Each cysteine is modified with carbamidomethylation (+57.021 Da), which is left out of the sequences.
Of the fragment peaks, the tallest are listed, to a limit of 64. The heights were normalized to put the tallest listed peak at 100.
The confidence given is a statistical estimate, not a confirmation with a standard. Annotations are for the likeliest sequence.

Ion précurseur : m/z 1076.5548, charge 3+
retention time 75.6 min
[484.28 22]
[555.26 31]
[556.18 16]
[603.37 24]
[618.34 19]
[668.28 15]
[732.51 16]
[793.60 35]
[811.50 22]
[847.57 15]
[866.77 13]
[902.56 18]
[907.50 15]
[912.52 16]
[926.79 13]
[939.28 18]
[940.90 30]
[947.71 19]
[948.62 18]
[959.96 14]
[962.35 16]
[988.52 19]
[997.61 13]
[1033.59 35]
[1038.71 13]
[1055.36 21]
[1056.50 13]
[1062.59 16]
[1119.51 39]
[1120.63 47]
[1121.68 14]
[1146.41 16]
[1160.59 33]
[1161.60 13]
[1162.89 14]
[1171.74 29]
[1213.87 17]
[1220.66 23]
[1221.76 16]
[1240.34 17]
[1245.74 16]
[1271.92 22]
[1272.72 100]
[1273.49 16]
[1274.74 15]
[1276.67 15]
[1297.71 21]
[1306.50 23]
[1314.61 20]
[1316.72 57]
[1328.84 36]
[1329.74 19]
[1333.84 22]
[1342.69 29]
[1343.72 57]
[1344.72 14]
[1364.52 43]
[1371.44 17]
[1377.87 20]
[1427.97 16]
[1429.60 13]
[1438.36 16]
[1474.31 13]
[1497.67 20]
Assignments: 603.37 -> y5, 732.51 -> y6, 902.56 -> y8, 1062.59 -> y9, 1119.51 -> y10, 1220.66 -> y11, 1333.84 -> y12, 926.79 -> y16++, 1171.74 -> y20++, 1213.87 -> b12, 866.77 -> b16++, 1055.36 -> b19++, 1316.72 -> y12-NH3, 1221.76 -> y11 M+1
Candidates, best first:
* FVLSAGHSSLTLYNQLYLTGCGLELDDLK (high, 90%)
Molecular formula: C145H227N35O46S
Mass error: +6.4 ppm
Explained intensity: 22%
Cleavages seen: 11 of 28
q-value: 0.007
Measured neutral mass: 3226.643 Da

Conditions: Material from Cutibacterium granulosum DSM 20700 was analysed. Protein digestion was performed with trypsin. The fragmentation method was CID, and the measurements were made on Orbitrap Fusion Lumos. The fragment scans are low resolution (about ±0.5 m/z).